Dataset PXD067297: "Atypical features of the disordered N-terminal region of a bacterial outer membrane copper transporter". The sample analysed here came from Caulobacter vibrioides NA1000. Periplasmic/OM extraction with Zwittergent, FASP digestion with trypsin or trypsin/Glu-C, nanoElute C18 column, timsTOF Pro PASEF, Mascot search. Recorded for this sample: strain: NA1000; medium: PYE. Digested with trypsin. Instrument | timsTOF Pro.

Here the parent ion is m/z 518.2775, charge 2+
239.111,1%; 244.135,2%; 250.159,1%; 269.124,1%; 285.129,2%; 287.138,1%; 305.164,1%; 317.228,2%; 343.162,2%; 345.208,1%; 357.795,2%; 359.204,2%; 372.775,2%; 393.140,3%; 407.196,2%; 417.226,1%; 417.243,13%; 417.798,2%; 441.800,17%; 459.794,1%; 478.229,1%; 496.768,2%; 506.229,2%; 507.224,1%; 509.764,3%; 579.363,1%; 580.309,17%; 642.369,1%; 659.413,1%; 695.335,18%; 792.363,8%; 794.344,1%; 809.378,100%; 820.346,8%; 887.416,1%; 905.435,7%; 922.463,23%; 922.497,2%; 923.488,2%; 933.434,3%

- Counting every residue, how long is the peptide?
  8 residues.

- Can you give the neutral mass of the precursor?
  Multiplying (m/z − 1.00728) by 2 gives a neutral mass of 1034.540 Da.

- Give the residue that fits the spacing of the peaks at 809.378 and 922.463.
  Here the gap is 113.085, a match for leucine or isoleucine (L/I) with its residue mass of 113.084.

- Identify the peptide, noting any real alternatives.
  #1 ILNDYIER (prob. 0.99)

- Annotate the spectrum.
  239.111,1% ?; 244.135,2% ?; 250.159,1% ?; 269.124,1% ?; 285.129,2% ?; 287.138,1% y2-NH3; 305.164,1% ?; 317.228,2% ?; 343.162,2% LND internal; 345.208,1% ?; 357.795,2% ?; 359.204,2% ?; 372.775,2% ?; 393.140,3% NDY internal; 407.196,2% ?; 417.226,1% ?; 417.243,13% y3; 417.798,2% ?; 441.800,17% ?; 459.794,1% ?; 478.229,1% ?; 496.768,2% ?; 506.229,2% ?; 507.224,1% ?; 509.764,3% precursor-NH3++; 579.363,1% ?; 580.309,17% y4; 642.369,1% ?; 659.413,1% ?; 695.335,18% y5; 792.363,8% ?; 794.344,1% ?; 809.378,100% y6; 820.346,8% ?; 887.416,1% ?; 905.435,7% y7-NH3; 922.463,23% y7; 922.497,2% ?; 923.488,2% ?; 933.434,3% ?

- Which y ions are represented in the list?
  y3, y4, y5, y6 and y7.

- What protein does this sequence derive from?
  Multimodular transpeptidase-transglycosylase PBP 1A (pbp1A, A0A0H3C701), residues 463 to 470.

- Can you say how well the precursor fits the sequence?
  Calculated m/z: 518.2771; error: +0.8 ppm.